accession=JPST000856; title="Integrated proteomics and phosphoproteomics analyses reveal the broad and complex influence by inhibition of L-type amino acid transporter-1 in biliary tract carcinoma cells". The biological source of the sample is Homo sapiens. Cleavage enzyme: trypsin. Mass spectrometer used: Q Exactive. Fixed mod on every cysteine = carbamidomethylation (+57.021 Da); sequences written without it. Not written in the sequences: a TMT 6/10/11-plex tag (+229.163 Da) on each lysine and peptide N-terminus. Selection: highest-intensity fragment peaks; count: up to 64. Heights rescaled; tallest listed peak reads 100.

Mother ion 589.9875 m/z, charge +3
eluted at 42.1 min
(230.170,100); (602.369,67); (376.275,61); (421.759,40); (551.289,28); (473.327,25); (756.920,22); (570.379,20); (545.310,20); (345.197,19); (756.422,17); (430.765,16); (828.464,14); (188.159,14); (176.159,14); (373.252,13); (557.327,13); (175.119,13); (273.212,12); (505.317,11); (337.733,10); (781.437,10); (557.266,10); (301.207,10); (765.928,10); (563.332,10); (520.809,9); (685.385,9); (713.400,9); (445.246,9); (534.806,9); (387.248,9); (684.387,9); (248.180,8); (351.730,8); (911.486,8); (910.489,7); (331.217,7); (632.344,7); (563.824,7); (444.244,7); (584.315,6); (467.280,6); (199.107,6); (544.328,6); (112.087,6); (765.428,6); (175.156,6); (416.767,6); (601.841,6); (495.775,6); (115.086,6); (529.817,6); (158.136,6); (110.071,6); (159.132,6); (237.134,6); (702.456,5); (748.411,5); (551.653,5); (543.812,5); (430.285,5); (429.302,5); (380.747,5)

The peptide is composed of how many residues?
9 residues in total.

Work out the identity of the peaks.
376.275 -> y1; 505.317 -> y2; 602.369 -> y3; 828.464 -> y5; 345.197 -> b1; 702.456 -> b2; 351.730 -> b2²⁺; 387.248 -> b3²⁺; 713.400 -> y4-H2O; 421.759 -> b4-H3PO4²⁺; 534.806 -> b6-H3PO4²⁺; 557.327 -> precursor-H3PO4³⁺; 584.315 -> precursor-NH3³⁺; 230.170 -> tag ion

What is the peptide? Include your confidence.
1. DKAS[+79.9663]PEPEK, probability 99%